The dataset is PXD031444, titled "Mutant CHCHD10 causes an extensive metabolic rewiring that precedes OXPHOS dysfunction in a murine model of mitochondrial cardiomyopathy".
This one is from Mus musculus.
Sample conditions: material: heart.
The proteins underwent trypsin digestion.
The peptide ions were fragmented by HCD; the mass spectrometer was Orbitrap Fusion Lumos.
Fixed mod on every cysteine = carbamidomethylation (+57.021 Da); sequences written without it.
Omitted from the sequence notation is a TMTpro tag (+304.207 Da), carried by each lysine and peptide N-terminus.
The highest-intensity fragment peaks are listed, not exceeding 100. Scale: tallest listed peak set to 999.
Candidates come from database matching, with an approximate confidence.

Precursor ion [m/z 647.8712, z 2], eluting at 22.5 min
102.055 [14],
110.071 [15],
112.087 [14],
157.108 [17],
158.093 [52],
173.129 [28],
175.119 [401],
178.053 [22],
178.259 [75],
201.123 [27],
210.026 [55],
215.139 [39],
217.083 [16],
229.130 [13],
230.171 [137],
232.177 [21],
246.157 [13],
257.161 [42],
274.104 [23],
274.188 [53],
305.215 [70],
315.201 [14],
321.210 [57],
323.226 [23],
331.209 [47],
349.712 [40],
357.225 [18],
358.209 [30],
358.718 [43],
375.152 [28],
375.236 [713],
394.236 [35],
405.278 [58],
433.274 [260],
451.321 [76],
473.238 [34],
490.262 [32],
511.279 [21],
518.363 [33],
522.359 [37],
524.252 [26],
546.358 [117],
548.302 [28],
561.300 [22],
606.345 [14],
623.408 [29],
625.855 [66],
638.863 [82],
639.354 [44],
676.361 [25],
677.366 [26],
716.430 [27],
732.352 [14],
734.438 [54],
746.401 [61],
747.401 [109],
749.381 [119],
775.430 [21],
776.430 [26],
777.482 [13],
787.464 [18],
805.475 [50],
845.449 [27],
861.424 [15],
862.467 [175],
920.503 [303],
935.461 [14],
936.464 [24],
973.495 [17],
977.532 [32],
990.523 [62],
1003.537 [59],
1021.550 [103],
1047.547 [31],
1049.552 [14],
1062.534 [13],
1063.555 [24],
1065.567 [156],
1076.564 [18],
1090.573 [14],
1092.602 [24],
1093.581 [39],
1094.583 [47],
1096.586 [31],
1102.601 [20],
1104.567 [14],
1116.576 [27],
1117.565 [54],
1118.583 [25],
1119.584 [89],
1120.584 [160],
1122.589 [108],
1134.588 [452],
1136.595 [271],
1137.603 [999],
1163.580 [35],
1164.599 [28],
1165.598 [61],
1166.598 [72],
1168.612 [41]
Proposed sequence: QITSADTVR
Confidence: 99%
PTMs: only the fixed ones | Molecular formula: C48[13C]7H96N14[15N]2O19 | Calculated mass: 1293.7213 Da | Cleavages seen: 7 of 8 | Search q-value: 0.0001 | Organism: Mus musculus | Stretches of unproven order: T3-S4
Ions assigned: imm. R-NH3 (112.087), y(1)-H2O (157.108), y(1)-NH3 (158.093), y(1) (175.119), y(2)-NH3 (257.161), int(SAD) (274.104), y(2) (274.188), cleaved tag (305.215), y(3)-H2O (357.225), y(3)-NH3 (358.209), int(TSAD) (375.152), y(3) (375.236), a(1) (405.278), b(1) (433.274), y(4)-NH3 (473.238), y(4) (490.262), a(2) (518.363), b(2) (546.358), y(5) (561.300), precursor-H2O 2+ (638.863), precursor-NH3 2+ (639.354), b(4)-H2O (716.430), y(7)-NH3 (732.352), b(4) (734.438), y(7) (749.381), a(5) (777.482), b(5)-H2O (787.464), b(5) (805.475), y(8) (862.467), b(6) (920.503), b(7)-H2O (1003.537), b(7) (1021.550), b(8)-H2O (1102.601)
Looks chimeric with: QDQVCIAR (2+, m/z 647.35): y(2) (246.157), b(2) (548.302), b(3) (676.361), y(6) (746.401), b(4) (775.430), y(7) (861.424), b(5) (935.461), b(7) (1119.584)